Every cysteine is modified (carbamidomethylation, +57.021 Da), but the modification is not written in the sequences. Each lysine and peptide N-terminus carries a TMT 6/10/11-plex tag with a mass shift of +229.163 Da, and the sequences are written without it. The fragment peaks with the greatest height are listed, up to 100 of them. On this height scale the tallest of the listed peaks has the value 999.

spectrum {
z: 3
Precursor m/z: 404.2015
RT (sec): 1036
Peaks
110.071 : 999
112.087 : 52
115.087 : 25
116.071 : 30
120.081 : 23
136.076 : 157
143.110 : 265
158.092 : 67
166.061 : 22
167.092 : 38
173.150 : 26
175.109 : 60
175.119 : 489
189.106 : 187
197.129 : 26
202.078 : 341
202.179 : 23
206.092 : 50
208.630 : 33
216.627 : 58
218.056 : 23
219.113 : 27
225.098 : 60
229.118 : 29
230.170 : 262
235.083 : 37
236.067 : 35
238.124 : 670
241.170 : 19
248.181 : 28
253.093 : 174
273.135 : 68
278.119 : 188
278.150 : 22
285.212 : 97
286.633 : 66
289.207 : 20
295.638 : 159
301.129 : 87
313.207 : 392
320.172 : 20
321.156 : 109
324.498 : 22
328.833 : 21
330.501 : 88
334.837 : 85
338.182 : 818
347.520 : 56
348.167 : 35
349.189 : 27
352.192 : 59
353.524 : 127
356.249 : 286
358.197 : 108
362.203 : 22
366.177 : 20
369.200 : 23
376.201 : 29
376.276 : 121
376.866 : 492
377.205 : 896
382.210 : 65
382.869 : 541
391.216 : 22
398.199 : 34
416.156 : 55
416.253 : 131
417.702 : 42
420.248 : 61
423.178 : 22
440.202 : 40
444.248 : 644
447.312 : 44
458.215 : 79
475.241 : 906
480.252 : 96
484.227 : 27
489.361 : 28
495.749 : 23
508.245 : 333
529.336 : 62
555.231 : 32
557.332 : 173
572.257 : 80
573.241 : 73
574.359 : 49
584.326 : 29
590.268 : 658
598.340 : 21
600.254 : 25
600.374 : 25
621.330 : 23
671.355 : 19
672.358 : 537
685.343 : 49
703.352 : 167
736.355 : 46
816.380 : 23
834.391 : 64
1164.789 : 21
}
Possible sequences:
1) M(ox)MLDHYR (99%)
Mods: oxidation on M1
Molecular formula: C49[13C]4H84N13[15N]O14S2
Calculated monoisotopic mass: 1209.5837 Da
Precursor error: -0.9 ppm
Matched intensity: 69%
Bonds covered: 6 of 6
Observed mass: 1209.583 Da
Annotation: imm(H) (110.07) | imm(R-NH3) (112.09) | imm(Y) (136.08) | y1-NH3+ (158.09) | y1+ (175.12) | int DH-CO (225.10) | int LD (229.12) | tag ion (230.17) | y3++ (238.12) | int DH (253.09) | int HY-CO (273.14) | y4-H2O++ (286.63) | y4++ (295.64) | int HY (301.13) | y2-H2O+ (320.17) | y2-NH3+ (321.16) | y2+ (338.18) | int LDH (366.18) | b1+ (377.21) | parent-CH4SO+++ (382.87) | parent-H2O+++ (398.20) | int DHY (416.16) | y6++ (417.70) | b2-CH4SO+ (444.25) | y3-NH3+ (458.22) | y3+ (475.24) | a2+ (480.25) | b2+ (508.25) | b3-CH4SO+ (557.33) | y4-H2O+ (572.26) | y4-NH3+ (573.24) | y4+ (590.27) | b3+ (621.33) | b4-CH4SO+ (672.36) | y5-H2O+ (685.34) | y5+ (703.35) | b4+ (736.36) | y6-H2O+ (816.38) | y6+ (834.39)

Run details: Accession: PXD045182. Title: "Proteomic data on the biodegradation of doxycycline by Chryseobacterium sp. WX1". Derived from Chryseobacterium sp. P567. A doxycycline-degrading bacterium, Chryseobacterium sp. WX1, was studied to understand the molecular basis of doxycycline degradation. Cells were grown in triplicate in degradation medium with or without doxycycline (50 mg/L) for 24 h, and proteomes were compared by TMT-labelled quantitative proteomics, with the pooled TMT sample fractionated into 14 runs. Conditions of this sample: strain: WX1; material: cells; time: 24 h; medium: doxycycline degradation medium. Peptides were generated by digestion with trypsin. The measurements used Orbitrap Exploris 480 as the mass spectrometer and HCD for fragmentation.